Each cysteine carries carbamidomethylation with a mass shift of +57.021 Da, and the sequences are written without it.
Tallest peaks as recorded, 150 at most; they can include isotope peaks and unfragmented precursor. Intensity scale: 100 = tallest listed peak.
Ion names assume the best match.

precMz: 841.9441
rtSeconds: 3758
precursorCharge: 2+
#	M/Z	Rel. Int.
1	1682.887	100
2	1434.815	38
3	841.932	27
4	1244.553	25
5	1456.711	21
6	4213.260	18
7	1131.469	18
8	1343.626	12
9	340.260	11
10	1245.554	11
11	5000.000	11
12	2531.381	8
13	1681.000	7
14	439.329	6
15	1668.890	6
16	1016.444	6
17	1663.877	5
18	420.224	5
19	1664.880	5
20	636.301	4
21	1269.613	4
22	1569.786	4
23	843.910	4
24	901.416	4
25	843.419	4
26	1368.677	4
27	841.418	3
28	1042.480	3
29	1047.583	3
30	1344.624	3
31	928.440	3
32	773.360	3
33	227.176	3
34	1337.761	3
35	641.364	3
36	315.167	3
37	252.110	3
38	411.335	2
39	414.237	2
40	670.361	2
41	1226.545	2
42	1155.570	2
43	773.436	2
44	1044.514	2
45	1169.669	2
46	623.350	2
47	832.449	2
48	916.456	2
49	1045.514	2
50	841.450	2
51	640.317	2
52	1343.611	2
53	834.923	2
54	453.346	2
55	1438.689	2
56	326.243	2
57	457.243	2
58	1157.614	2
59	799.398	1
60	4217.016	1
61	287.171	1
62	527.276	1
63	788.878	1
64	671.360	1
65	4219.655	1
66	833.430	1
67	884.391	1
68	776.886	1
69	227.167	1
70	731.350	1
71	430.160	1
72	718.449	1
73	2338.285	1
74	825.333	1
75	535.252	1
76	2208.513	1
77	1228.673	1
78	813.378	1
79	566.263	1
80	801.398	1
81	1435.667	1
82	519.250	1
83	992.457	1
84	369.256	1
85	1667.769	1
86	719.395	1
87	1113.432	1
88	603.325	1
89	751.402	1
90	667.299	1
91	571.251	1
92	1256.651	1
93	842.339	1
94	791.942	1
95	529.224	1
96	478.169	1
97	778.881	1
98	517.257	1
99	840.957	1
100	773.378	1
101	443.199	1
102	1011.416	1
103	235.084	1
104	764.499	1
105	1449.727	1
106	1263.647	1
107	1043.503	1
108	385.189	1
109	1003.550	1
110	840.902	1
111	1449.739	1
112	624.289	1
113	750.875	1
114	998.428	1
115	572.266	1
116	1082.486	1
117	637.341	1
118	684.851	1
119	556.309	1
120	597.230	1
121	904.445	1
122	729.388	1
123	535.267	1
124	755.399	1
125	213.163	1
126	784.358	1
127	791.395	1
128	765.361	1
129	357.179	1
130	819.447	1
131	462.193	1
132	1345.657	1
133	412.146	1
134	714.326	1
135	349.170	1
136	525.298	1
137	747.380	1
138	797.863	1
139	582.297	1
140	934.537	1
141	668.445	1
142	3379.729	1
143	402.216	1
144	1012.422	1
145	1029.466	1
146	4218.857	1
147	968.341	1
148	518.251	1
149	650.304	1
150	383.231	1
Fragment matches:
mz,ion
227.18,b2
326.24,LLV internal
340.26,b3
402.22,y3-H2O
411.34,a4
420.22,y3
439.33,b4
535.25,y4
636.30,y5
773.36,y6
776.89,y13-NH3^2
833.43,precursor-NH3^2
884.39,y7-NH3
901.42,y7
998.43,y8-H2O
1016.44,y8
1047.58,b9
1131.47,y9
1226.55,y10-H2O
1244.55,y10
1245.55,y10 isotope
1343.63,y11
1344.62,y11 isotope
1438.69,y12-H2O
1449.74,b12
1456.71,y12
1569.79,y13
1682.89,precursor
Shortlist:
* LLLVIDDQHTDWSK [secure, 99%]
Calculated monoisotopic mass: 1681.8675 Da
Mass error: +3.6 ppm
Share of listed intensity explained: 49%
Cleavages seen: 12 of 13
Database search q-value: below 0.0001

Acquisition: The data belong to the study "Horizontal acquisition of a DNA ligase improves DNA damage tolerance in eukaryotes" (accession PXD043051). Species: Adineta vaga. The sample: material: whole animal soluble protein extract. Protein cleavage by trypsin. Source instrument: timsTOF Pro.